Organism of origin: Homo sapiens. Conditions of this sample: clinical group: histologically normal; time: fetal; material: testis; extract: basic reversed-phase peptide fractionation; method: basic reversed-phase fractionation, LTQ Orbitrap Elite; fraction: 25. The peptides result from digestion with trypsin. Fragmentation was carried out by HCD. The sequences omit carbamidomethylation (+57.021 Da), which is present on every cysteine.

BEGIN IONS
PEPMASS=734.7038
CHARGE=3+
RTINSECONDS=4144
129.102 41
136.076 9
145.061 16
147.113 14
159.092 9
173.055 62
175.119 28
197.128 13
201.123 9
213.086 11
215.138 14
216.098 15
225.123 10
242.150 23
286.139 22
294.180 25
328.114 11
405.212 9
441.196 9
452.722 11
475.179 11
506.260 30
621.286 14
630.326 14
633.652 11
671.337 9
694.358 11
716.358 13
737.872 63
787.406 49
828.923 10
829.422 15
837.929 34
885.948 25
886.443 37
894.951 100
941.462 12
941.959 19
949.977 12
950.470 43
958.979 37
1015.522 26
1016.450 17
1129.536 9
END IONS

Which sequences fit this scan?
1. [+43.0058]-ELQNTVSQLLESEGWNRR, 99%

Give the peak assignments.
a1 (145.061); imm. W (159.092); b1 (173.055); y1 (175.119); TV internal (201.123); NT internal (216.098); LQ internal (242.150); b2 (286.139); y7++ (452.722); y10++ (630.326); y5-NH3 (671.337); y11++ (694.358); y12++ (737.872); y13++ (787.406); y14-H2O++ (828.923); y14-NH3++ (829.422); y14++ (837.929); y15-H2O++ (885.948); y15-H2O++ isotope (886.443); y15++ (894.951); y16-H2O++ (949.977); y16-NH3++ (950.470); y16++ (958.979); y17++ (1015.522); y8-NH3 (1016.450); y9-NH3 (1129.536)

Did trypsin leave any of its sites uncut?
The chain stayed uncut after R17, which makes 1.

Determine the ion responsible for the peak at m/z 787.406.
The peak at m/z 787.406 is assigned to y13++, which represents the last 13 residues (VSQLLESEGWNRR), charge 2+.